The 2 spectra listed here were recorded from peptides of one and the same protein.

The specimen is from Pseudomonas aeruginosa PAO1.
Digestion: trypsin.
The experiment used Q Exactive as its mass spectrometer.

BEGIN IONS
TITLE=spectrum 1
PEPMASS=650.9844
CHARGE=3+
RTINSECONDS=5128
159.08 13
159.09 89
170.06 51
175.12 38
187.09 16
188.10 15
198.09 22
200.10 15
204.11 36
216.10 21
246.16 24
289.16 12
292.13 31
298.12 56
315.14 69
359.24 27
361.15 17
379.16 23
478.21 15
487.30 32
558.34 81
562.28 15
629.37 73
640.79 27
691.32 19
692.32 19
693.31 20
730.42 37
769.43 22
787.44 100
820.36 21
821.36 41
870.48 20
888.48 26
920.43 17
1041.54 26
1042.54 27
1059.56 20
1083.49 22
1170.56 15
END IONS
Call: WQYQSAQGNTGTAAQIAR 99%
Peak identities: 175.12 is y1, 246.16 is y2, 359.24 is y3, 487.30 is y4, 558.34 is y5, 629.37 is y6, 730.42 is y7, 787.44 is y8, 888.48 is y9, 1059.56 is y11, 315.14 is b2, 478.21 is b3, 769.43 is y8-H2O, 870.48 is y9-H2O, 1041.54 is y11-H2O, 1042.54 is y11-NH3, 298.12 is b2-NH3, 159.08 is internal-SA, 188.10 is internal-QS-CO, 198.09 is internal-QS-H2O, 200.10 is internal-AQ, 216.10 is internal-QS, 292.13 is internal-QY, 361.15 is internal-YQS-H2O, 379.16 is internal-YQS, 159.09 is immonium W

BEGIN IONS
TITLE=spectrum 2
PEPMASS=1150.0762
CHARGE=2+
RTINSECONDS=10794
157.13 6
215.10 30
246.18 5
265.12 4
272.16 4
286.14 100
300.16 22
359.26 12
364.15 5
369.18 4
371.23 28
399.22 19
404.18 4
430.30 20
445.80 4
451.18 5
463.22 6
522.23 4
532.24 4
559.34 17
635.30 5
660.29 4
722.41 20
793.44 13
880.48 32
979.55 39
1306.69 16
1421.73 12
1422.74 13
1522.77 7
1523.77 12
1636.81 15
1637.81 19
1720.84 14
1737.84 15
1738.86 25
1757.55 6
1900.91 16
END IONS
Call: VDAIYTNTDNNVVSAYEALVK 99%
Peak identities: 246.18 is y2, 359.26 is y3, 430.30 is y4, 559.34 is y5, 722.41 is y6, 793.44 is y7, 880.48 is y8, 979.55 is y9, 1306.69 is y12, 1421.73 is y13, 1522.77 is y14, 1636.81 is y15, 1900.91 is y17, 215.10 is b2, 286.14 is b3, 399.22 is b4, 1720.84 is y16-NH3, 371.23 is a4, 265.12 is internal-YT, 300.16 is internal-DAI, 364.15 is internal-AYE, 451.18 is internal-SAYE, 463.22 is internal-DAIY, 1523.77 is y14 isotope, 1637.81 is y15 isotope

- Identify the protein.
  ABC transporter substrate-binding protein (PA3836, Q9HXG8).

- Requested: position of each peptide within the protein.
  WQYQSAQGNTGTAAQIAR (68-85), VDAIYTNTDNNVVSAYEALVK (216-236).

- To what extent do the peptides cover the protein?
  Covered residues: 39/325 (12%).